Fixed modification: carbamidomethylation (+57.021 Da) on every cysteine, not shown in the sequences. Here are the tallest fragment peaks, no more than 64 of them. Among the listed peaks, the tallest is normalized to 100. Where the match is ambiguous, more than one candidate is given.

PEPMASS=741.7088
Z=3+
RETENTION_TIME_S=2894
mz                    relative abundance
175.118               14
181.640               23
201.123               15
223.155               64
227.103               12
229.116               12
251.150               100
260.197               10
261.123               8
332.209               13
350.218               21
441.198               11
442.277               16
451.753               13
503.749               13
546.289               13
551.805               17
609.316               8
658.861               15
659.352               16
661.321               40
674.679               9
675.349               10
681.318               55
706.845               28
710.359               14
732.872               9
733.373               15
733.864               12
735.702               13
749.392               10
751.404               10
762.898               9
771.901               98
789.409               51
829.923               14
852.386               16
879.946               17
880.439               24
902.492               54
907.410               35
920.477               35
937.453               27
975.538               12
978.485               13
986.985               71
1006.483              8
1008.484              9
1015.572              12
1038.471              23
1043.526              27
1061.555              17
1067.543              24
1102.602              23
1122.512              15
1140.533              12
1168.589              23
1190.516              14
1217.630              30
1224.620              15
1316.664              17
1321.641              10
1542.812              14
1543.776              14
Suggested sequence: HLVDTDPEVDSIIKDEIER
P(correct): 0.99
Precursor error: -0.9 ppm
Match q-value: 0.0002
Taxon: Saccharomyces cerevisiae
Cleavage: one end was not made by the enzyme
What each peak is:
175.118: y1
201.123: int. SI
223.155: a2
227.103: int. PE
229.116: int. EV
251.150: b2
332.209: b3-H2O
350.218: b3
441.198: int. DPEV
451.753: y7++
503.749: b9++
546.289: y4
551.805: y9++
609.316: y10++
658.861: y11++
661.321: y5
681.318: b6
735.702: precursor-H2O+++
762.898: y13-H2O++
771.901: y13++
789.409: y6
879.946: y15++
902.492: y7
907.410: b8
937.453: y16++
978.485: y17-NH3++
986.985: y17++
1006.483: b9
1015.572: y8
1043.526: y18++
1102.602: y9
1190.516: b11-H2O
1217.630: y10
1321.641: b12
1542.812: y13

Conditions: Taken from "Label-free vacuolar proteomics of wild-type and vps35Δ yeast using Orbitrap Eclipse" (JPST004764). Sample source (organism): Saccharomyces cerevisiae. Sample details: strain: BY4741; material: isolated vacuoles; genotype: vps35 deletion; time: stationary phase. The digesting enzyme was trypsin. Acquisition details: instrument Orbitrap Eclipse, fragmentation HCD.